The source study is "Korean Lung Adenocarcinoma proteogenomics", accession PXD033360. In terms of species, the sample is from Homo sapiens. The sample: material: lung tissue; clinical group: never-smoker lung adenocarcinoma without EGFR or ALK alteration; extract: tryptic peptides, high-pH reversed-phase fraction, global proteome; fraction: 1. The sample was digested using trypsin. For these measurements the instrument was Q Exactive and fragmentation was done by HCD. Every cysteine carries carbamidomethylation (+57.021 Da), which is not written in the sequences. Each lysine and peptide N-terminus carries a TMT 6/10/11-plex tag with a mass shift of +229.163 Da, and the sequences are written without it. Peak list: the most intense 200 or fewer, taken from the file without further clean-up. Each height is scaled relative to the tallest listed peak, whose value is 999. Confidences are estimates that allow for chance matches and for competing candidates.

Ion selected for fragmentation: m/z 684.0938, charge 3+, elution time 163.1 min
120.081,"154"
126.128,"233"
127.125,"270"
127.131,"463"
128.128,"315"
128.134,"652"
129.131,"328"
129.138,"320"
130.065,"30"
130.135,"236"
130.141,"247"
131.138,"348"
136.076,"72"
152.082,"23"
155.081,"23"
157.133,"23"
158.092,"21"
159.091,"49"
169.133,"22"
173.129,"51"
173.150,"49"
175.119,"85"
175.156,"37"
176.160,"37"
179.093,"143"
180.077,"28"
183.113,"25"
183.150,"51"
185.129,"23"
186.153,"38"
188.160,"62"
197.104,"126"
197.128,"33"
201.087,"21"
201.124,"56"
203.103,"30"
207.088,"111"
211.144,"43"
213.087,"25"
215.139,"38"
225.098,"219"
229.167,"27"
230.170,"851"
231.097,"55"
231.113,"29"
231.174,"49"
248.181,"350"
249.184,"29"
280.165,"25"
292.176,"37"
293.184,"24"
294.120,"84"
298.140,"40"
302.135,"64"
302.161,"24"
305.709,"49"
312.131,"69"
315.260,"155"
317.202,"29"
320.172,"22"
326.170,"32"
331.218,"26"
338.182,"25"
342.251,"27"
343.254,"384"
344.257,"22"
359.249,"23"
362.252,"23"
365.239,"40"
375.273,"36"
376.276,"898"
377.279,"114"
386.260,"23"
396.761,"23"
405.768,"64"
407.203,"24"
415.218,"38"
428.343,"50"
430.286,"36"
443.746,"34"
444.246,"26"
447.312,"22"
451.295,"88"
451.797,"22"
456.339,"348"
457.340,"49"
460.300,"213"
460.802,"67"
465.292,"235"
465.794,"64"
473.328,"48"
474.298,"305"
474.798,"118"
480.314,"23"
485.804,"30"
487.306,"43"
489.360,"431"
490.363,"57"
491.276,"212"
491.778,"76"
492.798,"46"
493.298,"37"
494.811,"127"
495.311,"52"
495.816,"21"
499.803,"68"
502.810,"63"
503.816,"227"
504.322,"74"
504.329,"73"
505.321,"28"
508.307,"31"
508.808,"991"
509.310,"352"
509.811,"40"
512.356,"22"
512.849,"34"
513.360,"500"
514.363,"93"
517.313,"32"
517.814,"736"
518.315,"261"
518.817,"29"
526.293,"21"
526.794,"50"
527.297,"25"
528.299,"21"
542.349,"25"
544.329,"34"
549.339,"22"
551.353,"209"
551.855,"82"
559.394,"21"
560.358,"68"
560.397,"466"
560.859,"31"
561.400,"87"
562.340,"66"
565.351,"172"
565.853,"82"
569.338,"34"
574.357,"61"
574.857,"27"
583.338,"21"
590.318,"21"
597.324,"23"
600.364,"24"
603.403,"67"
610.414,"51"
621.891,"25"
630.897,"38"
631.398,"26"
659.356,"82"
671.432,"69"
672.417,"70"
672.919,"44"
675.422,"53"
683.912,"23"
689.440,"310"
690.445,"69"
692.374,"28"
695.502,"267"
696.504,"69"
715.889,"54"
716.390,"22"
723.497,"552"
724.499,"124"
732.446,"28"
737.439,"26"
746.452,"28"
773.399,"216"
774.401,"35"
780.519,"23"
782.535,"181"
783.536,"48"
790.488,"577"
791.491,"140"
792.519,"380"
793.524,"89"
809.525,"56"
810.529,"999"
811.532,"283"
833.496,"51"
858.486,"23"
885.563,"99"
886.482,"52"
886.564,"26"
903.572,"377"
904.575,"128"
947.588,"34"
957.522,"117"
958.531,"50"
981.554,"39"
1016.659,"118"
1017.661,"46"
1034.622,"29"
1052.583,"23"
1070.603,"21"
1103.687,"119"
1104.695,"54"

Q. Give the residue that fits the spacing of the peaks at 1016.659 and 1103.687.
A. The gap equals 87.028 and corresponds to serine (S), which has a residue mass of 87.032.

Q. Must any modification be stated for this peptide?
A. No, nothing to report.

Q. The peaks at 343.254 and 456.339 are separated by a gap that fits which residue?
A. Gap of 113.085 observed, consistent with residue mass 113.084 for leucine or isoleucine (L/I).

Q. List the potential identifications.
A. {"LIGPLSHSILTEAIK": "99%"}

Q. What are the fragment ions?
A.
376.28  y1
489.36  y2
560.40  y3
689.44  y4
790.49  y5
903.57  y6
1016.66  y7
1103.69  y8
343.25  b1
456.34  b2
513.36  b3
610.41  b4
723.50  b5
810.53  b6
947.59  b7
474.30  b7++
1034.62  b8
517.81  b8++
574.36  b9++
630.90  b10++
359.25  y1-NH3
671.43  y4-H2O
672.42  y4-NH3
885.56  y6-H2O
792.52  b6-H2O
465.29  b7-H2O++
508.81  b8-H2O++
565.35  b9-H2O++
621.89  b10-H2O++
315.26  a1
428.34  a2
695.50  a5
782.54  a6
155.08  GP internal
157.13  AI-CO internal
173.13  LS-CO internal
183.11  LS-H2O internal
183.15  PL-CO internal
185.13  AI internal
197.10  SH-CO internal
197.13  LT-H2O internal
201.09  EA internal
201.12  LS internal
203.10  TE-CO internal
207.09  SH-H2O internal
211.14  PL internal
213.09  TE-H2O internal
215.14  LT internal
225.10  SH internal
231.10  TE internal
294.12  SHS-H2O internal
302.14  TEA internal
312.13  SHS internal
320.17  LSH-H2O internal
338.18  LSH internal
415.22  LTEA internal
230.17  whole tag
126.13  reporter ion
127.13  reporter ion
127.13  reporter ion
128.13  reporter ion
128.13  reporter ion
129.13  reporter ion
129.14  reporter ion
130.14  reporter ion
130.14  reporter ion
131.14  reporter ion
231.17  whole tag isotope
344.26  b1 isotope
377.28  y1 isotope
457.34  b2 isotope
465.79  b7-H2O++ isotope
474.80  b7++ isotope
490.36  y2 isotope
509.31  b8-H2O++ isotope
509.81  b8-H2O++ 2nd isotope
514.36  b3 isotope
518.32  b8++ isotope
518.82  b8++ 2nd isotope
561.40  y3 isotope
565.85  b9-H2O++ isotope
574.86  b9++ isotope
631.40  b10++ isotope
690.45  y4 isotope
696.50  a5 isotope
724.50  b5 isotope
783.54  a6 isotope
791.49  y5 isotope
793.52  b6-H2O isotope
811.53  b6 isotope
886.56  y6-H2O isotope
904.58  y6 isotope
1017.66  y7 isotope
1104.70  y8 isotope

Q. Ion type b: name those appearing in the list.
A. b1, b2, b3, b4, b5, b6, b7, b8, b9 and b10.

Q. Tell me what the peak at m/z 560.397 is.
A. Assignment for m/z 560.397: y3, i.e. the last 3 residues (AIK), charge 1+.

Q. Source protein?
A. Ribonucleases P/MRP protein subunit POP1 (POP1, Q99575), residues 434 to 448.